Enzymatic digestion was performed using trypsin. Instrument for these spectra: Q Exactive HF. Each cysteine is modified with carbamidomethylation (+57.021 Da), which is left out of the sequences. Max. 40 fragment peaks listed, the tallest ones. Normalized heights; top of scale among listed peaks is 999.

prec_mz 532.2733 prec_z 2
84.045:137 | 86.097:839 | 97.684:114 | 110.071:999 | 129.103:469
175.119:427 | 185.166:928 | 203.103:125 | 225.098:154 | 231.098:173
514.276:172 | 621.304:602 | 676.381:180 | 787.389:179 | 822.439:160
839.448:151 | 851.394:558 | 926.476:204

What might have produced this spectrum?
HSYPIYQR
Confidence: fairly high

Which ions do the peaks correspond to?
84.045,imm(Q-NH3)
86.097,imm(L/I)
110.071,imm(H)
175.119,y1
225.098,b2
676.381,y5
839.448,y6
926.476,y7

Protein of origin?
SnoaL-like domain-containing protein (F6W70_12085, A0AAD3X2D9, Microbacterium maritypicum), residues 58 to 65 (other genes whose proteins hold it: 1).